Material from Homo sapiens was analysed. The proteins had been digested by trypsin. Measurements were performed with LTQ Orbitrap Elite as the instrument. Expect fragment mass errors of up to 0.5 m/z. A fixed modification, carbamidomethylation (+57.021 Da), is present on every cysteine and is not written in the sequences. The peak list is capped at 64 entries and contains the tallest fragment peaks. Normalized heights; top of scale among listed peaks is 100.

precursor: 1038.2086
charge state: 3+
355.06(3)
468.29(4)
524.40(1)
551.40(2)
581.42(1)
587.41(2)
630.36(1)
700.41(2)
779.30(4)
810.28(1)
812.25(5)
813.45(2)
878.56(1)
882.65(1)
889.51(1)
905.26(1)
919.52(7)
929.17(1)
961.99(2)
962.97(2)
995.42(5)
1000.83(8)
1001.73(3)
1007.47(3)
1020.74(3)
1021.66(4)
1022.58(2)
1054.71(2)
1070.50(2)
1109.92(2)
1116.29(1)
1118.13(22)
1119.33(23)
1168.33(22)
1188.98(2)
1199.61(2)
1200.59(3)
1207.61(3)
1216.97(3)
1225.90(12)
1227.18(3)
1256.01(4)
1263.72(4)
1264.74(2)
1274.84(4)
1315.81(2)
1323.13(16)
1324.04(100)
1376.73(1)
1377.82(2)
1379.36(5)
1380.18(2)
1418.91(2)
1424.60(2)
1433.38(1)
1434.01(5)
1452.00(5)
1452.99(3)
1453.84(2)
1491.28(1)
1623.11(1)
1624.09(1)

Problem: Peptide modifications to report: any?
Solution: Yes. On the peptide: a heavy SILAC label on R19 and a SILAC label on K28.

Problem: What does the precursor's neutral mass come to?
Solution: Neutral mass = 3 × (m/z − 1.00728) = 3111.604 Da.

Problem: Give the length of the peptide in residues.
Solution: The peptide is 28 residues long.

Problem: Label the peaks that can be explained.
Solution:
700.41: y6
1118.13: y20(2+)
1274.84: y23(2+) +VDV
1323.13: y24(2+) +P
1452.00: y26(2+) +EQ
1000.83: y27(3+) +P
468.29: b4
779.30: b7 +PVD
1263.72: b23(2+)
1199.61: y10-17

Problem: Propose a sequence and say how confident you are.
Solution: LPEQPVDVPSEIADSSMTR(+6)PQELPELPK(+4)
Estimated probability: 0.99

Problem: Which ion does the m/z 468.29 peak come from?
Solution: That's b4 at m/z 468.29, in other words the first 4 residues (LPEQ), charge 1+.